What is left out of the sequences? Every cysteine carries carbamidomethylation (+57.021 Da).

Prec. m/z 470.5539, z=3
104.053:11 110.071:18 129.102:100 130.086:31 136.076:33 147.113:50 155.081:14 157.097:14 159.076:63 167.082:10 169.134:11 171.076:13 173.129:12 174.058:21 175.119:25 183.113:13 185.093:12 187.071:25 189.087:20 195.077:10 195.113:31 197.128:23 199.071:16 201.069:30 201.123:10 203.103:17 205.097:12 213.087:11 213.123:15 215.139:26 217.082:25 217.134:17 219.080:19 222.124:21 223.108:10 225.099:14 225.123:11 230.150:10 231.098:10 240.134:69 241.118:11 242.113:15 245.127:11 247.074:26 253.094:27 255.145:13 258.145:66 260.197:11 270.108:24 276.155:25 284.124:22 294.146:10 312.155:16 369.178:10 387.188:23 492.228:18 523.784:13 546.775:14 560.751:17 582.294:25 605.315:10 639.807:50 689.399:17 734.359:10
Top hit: MDATEKELSEEK [very high, 99%]
Monoisotopic mass: 1408.6392 Da
Mass error: +0.5 ppm
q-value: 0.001
Organism: Mytilus galloprovincialis
Order not shown by the fragments: T4-K6
Identified fragments: [(147.113, "y1"), (276.155, "y2"), (203.103, "y3++"), (492.228, "y4"), (605.315, "y5"), (734.359, "y6"), (546.775, "y9++"), (582.294, "y10++"), (639.807, "y11++"), (247.074, "b2"), (129.102, "y1-H2O"), (130.086, "y1-NH3"), (258.145, "y2-H2O"), (387.188, "y3-H2O"), (219.080, "a2"), (104.053, "immonium M")]

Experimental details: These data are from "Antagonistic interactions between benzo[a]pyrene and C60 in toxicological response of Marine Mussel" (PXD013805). The sample comes from Mytilus galloprovincialis. Protease used: trypsin. The instrument used was LTQ Orbitrap Velos.